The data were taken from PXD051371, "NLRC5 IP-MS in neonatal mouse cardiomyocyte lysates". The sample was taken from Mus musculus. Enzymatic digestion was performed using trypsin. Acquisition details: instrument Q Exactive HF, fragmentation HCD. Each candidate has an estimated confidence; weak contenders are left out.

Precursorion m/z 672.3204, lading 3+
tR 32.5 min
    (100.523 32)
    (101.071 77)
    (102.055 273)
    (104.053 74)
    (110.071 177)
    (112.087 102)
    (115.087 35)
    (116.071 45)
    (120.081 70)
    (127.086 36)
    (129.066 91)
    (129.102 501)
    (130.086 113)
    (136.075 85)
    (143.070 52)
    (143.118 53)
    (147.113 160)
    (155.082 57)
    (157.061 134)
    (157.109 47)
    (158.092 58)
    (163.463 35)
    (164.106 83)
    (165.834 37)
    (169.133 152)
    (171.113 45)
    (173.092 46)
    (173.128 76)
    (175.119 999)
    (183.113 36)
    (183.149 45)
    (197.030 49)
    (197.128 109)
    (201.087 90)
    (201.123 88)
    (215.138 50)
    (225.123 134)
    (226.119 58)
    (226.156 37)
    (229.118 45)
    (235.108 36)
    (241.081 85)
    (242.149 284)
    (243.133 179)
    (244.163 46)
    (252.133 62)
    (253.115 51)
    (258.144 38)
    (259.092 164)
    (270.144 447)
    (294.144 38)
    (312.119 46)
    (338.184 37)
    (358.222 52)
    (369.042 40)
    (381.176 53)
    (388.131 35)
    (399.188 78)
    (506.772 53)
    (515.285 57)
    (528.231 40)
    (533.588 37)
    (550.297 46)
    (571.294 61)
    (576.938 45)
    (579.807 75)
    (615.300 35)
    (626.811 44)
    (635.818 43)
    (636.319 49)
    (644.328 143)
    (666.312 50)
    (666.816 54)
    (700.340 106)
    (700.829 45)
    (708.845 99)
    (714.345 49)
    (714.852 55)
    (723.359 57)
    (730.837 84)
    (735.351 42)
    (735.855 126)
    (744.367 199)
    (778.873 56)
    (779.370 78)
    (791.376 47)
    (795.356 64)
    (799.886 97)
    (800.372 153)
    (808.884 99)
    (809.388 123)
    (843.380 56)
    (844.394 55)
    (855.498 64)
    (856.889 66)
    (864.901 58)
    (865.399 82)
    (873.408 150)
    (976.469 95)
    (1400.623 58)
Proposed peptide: [Formyl]-QLEEAEEEAQRANASRR 90%
Formula: C79H131N29O33
Matched intensity: 58%
Backbone bonds with an ion: 9 of 16
Protein: Myosin-9 (Myh9, Q8VDD5)
Taxon: Mus musculus
Precursor neutral mass: 2013.939 Da
Residues whose order the peaks leave open: A9-R16
Peak assignments: 175.12 [y1] | 515.29 [y9^2] | 579.81 [y10^2] | 644.33 [y11^2] | 708.85 [y12^2] | 744.37 [y13^2] | 808.88 [y14^2] | 873.41 [y15^2] | 157.06 [b1] | 270.14 [b2] | 399.19 [b3] | 528.23 [b4] | 157.11 [y1-18] | 158.09 [y1-17] | 506.77 [y9-17^2] | 571.29 [y10-17^2] | 635.82 [y11-17^2] | 700.34 [y12-17^2] | 735.86 [y13-17^2] | 799.89 [y14-18^2] | 800.37 [y14-17^2] | 864.90 [y15-17^2] | 252.13 [b2-18] | 253.12 [b2-17] | 381.18 [b3-18] | 129.07 [a1] | 242.15 [a2] | 666.31 [p-18^3] | 173.09 [int. EA-28] | 201.09 [int. EA] | 215.14 [int. LE-28] | 225.12 [int. LE-18] | 241.08 [int. EE-18] | 243.13 [int. LE] | 259.09 [int. EE] | 388.13 [int. EEE] | 101.07 [imm Q] | 102.06 [imm E] | 112.09 [imm R-17] | 636.32 [y11-17^2+i] | 809.39 [y14^2+i] | 865.40 [y15-17^2+i]